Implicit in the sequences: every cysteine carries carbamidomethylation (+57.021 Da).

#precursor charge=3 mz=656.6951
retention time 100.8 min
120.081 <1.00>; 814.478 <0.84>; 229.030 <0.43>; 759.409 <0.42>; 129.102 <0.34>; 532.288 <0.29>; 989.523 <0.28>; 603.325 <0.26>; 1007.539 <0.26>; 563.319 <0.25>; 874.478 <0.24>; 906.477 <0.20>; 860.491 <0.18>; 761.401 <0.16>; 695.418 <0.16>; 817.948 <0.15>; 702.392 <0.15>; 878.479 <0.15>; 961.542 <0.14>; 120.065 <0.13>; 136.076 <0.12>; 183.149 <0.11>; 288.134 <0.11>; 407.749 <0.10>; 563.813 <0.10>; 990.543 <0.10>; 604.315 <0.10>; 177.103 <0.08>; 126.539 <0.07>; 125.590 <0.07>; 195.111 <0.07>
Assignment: RIFDAVGFTFPNRLLTT
Match probability: 99%
Mods: none; Precursor mass error: +0.3 ppm; Share of listed intensity explained: 68%; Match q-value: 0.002; From protein: Neurochondrin (NCDN, Q9UBB6); Taxon: Homo sapiens; Precursor neutral mass: 1967.063 Da; Termini: one end was not made by the enzyme
Fragment annotation: y1 at 120.07 | y7 at 814.48 | y7^2 at 407.75 | y8 at 961.54 | b4 at 532.29 | b5 at 603.33 | b6 at 702.39 | b7 at 759.41 | b8 at 906.48 | b9 at 1007.54 | b13^2 at 761.40 | b14^2 at 817.95 | b15^2 at 874.48 | b9-H2O at 989.52 | int(PNRLLT) at 695.42 | F immonium at 120.08

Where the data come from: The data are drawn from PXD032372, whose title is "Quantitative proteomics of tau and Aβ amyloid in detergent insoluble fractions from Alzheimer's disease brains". This sample is of Homo sapiens origin. Experimental condition: material: frontal cortex; clinical group: Alzheimer's disease. Protein cleavage by Lys-N. Tandem mass spectra were obtained on Orbitrap Eclipse by means of HCD fragmentation.